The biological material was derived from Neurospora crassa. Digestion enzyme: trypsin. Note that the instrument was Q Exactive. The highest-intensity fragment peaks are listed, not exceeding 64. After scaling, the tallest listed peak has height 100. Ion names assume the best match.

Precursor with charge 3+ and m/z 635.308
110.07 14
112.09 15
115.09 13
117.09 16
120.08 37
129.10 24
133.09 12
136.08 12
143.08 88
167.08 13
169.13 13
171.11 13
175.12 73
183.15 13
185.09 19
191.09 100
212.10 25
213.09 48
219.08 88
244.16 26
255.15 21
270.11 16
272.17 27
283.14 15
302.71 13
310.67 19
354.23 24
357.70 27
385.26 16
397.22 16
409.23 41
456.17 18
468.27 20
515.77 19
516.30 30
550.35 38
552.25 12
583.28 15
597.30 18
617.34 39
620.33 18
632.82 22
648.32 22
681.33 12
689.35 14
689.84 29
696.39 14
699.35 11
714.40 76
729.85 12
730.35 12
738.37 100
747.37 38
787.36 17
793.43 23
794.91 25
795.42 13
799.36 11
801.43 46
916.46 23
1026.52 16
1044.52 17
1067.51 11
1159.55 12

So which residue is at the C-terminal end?
R, arginine.

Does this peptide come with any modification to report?
Yes. Modification(s): phosphorylation on S3.

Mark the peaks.
y1 175.12; y2 272.17; y3 385.26; y4 516.30; y5 617.34; y6 714.40; y6²⁺ 357.70; y7 801.43; y8 916.46; y10 1044.52; y11 1159.55; b5 648.32; b10²⁺ 552.25; y2-NH3 255.15; y6-H2O 696.39; y10-H2O 1026.52; b3-H3PO4 354.23; b5-H3PO4 550.35; a5 620.33; int PDG 270.11; int PDGAD 456.17; R-NH3 immonium 112.09

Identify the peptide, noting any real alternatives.
KRS(ph)PVPDGADSPTMLPR - 0.99

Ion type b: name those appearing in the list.
b5 and b10.